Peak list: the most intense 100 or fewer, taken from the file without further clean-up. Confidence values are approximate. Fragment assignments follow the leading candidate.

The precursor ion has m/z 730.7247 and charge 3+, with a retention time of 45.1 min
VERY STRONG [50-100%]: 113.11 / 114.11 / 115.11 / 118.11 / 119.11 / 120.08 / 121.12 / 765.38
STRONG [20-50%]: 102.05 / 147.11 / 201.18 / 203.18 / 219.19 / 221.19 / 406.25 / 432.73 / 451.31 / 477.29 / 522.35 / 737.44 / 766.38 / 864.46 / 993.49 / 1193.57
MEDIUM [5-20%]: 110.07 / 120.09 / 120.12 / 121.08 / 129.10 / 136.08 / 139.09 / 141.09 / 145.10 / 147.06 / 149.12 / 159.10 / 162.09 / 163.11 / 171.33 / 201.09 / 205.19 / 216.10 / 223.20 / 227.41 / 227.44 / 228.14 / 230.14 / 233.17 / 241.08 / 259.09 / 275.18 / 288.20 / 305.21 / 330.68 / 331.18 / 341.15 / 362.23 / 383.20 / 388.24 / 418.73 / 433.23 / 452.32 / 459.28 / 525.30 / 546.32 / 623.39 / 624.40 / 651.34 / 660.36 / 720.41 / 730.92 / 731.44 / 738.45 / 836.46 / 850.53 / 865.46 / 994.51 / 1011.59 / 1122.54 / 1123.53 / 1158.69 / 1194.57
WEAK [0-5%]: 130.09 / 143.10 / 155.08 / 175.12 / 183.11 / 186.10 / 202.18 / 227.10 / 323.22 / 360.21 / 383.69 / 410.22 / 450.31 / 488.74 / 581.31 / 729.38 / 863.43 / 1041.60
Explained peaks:
451.31: y1
522.35: y2
623.39: y3
737.44: y4
850.53: y5
406.25: b1
477.29: b2
651.34: b3
765.38: b4
864.46: b5
993.49: b6
1122.54: b7
1193.57: b8
720.41: y4-NH3
360.21: y4-H2O++
459.28: b2-H2O
836.46: a5
102.05: imm(E)
305.21: whole tag
113.11: tag reporter
114.11: tag reporter
115.11: tag reporter
118.11: tag reporter
119.11: tag reporter
120.12: tag reporter
121.12: tag reporter
452.32: y1 isotope
624.40: y3 isotope
738.45: y4 isotope
766.38: b4 isotope
865.46: b5 isotope
994.51: b6 isotope
1194.57: b8 isotope
ID: [iTRAQ8plex]-TAC[Propionamide]NVEEAFINTAK[iTRAQ8plex]
Confidence: very likely
Molecular formula: C81[13C]14H156N24[15N]2O30S
Theoretical neutral mass: 2189.1612 Da
Share of listed intensity explained: 58%
Cleavages seen: 13 of 13
Source protein: RAB2B, member RAS onco family (RAB2B, A0A452F194)
Position in protein: 152-165
Taxon: Capra hircus
Observed mass: 2189.152 Da

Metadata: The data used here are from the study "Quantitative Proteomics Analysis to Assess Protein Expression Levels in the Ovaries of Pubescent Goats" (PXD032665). Species: Capra hircus. Conditions of this sample: strain: Anhui white goat; material: ovary; itraq mix: prepubertal and pubertal ovaries. Peptides were generated by digestion with trypsin. Recorded on Q Exactive HF.